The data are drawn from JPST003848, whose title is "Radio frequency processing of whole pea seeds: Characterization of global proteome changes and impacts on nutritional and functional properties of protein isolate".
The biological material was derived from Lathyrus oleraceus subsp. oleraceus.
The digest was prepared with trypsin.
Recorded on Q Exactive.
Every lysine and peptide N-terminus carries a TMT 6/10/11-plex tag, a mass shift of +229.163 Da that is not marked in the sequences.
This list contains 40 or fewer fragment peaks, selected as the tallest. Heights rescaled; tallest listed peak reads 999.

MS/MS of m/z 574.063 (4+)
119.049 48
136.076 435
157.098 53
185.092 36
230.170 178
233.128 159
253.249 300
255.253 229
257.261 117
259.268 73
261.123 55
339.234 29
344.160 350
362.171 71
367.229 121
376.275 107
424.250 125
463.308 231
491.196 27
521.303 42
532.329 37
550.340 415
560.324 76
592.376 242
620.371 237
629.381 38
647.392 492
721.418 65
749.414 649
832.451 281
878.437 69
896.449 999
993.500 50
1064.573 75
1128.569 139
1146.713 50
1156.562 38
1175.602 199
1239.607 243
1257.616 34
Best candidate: HGPVEM[Oxidation]PYTLLYPSSK
Estimated confidence: 99%
Elemental formula: C100[13C]8H167N21[15N]2O29S; Theoretical neutral mass: 2292.2230 Da; Explained intensity: 83%; Backbone bonds with an ion: 13 of 15
Interpreted peaks:
119.049 48 none
136.076 435 imm Y
157.098 53 internal PS-CO
185.092 36 internal PS
230.170 178 whole tag
233.128 159 internal PY-CO
253.249 300 none
255.253 229 none
257.261 117 none
259.268 73 none
261.123 55 internal PY
339.234 29 a1
344.160 350 internal PYT-H2O
362.171 71 internal PYT
367.229 121 b1
376.275 107 y1
424.250 125 b2
463.308 231 y2
491.196 27 none
521.303 42 b3
532.329 37 y3-H2O
550.340 415 y3
560.324 76 none
592.376 242 a4
620.371 237 b4
629.381 38 y4-H2O
647.392 492 y4
721.418 65 a5
749.414 649 b5
832.451 281 b6-CH4SO
878.437 69 b6-H2O
896.449 999 b6
993.500 50 b7
1064.573 75 none
1128.569 139 a8
1146.713 50 none
1156.562 38 b8
1175.602 199 none
1239.607 243 b9-H2O
1257.616 34 b9